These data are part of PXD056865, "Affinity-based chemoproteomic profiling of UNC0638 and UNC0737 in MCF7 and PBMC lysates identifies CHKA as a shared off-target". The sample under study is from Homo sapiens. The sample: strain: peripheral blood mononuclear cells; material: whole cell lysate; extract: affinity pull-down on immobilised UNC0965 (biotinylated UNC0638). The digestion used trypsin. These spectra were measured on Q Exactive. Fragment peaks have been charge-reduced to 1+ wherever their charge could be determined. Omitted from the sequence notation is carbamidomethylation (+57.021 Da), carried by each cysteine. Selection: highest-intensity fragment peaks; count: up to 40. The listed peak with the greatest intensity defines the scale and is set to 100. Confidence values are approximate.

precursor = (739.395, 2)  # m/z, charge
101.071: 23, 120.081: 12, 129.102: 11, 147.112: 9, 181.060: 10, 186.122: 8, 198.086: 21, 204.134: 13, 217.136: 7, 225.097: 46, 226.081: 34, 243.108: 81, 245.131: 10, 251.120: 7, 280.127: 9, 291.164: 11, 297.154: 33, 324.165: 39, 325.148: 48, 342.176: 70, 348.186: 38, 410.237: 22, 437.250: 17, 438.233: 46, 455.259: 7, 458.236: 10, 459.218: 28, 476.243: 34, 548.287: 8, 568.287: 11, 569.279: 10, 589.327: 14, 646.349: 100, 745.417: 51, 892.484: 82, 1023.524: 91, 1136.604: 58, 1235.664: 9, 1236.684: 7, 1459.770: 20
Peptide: QNVIMFVGLQGSGK - 0.99
PTMs: none
Molecular formula: C65H108N18O19S
Calculated mass: 1476.7759 Da
Share of listed intensity explained: 87%
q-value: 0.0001
Source protein: Signal recognition particle subunit SRP54 (SRP54, P61011)
Residues: 101-114
Organism: Homo sapiens
Precursor neutral mass: 1476.775 Da
Order not fixed by the main ion series: Q1-N2
Fragment assignments:
mz,ion
101.071,a1+
120.081,immonium F
129.102,y1-H2O+
147.112,y1+
186.122,y2-H2O+
204.134,y2+
217.136,internal-IM-CO
225.097,b2-H2O+
226.081,b2-NH3+
243.108,b2+
245.131,internal-IM
291.164,y3+
324.165,b3-H2O+
325.148,b3-NH3+
342.176,b3+
348.186,y4+
437.250,b4-H2O+
438.233,b4-NH3+
455.259,b4+
458.236,y5-H2O+
459.218,y5-NH3+
476.243,y5+
568.287,b5-H2O+
589.327,y6+
646.349,y7+
745.417,y8+
892.484,y9+
1023.524,y10+
1136.604,y11+
1235.664,y12+